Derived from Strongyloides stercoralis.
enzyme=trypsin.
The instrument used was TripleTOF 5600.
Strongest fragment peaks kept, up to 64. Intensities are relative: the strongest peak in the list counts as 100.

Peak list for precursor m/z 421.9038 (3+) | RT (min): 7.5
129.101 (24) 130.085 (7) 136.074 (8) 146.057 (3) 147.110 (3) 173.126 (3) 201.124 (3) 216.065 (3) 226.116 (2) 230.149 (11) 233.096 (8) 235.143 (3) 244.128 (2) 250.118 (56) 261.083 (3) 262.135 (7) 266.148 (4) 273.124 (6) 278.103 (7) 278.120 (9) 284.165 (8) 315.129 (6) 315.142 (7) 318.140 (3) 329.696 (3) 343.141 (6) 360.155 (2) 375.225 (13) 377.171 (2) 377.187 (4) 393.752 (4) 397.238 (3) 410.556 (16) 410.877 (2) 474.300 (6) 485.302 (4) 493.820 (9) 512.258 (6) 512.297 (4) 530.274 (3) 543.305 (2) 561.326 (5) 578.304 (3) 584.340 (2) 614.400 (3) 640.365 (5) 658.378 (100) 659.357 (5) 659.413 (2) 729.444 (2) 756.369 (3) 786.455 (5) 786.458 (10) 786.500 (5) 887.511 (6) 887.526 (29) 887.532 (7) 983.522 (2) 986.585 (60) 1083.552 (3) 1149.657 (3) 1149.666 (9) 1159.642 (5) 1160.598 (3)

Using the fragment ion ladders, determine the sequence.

The precursor sits at m/z 421.9038 with charge 3+, so the neutral mass is 1262.690 Da.

Start at 19.018 (water plus a proton) and follow the y series from the C-terminus:
y2 262.135: +243.117 = tentatively D + K, or G + W, or R + S, order unknown
y3 375.225: +113.090 = L/I
y4 474.300: +99.075 = V
y5 561.326: +87.026 = S
y6 658.378: +97.052 = P
y7 786.458: +128.080 = K
y9 986.585: +200.127 = tentatively L/I + S, or T + V, order unknown
y10 1149.657: +163.072 = Y
From the final y ion to the whole peptide (MH+): 114.04 = N

Partial sequence: NY(200.127 Da)KPSVL(243.117 Da). L stands for leucine or isoleucine, which have the same mass.

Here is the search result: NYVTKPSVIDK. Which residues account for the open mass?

200.127 Da is VT, whose residues add up to 200.116.
243.117 Da is DK, whose residues add up to 243.122.
Peptide mass: 1262.687 Da (calculated).

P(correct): 99%
What each peak is: y1-H2O 129.10, y1-NH3 130.09, Imm-Y 136.07, internal VT 201.12, internal TK 230.15, y2-H2O 244.13, a2 250.12, b2-NH3 261.08, y2 262.14, y6^2 329.70, b3-NH3 360.16, y3 375.23, b3 377.19, y4 474.30, y5-H2O 543.31, y5 561.33, y6-H2O 640.37, y6 658.38, y7 786.46, y8 887.53, y9 986.59, y10 1149.66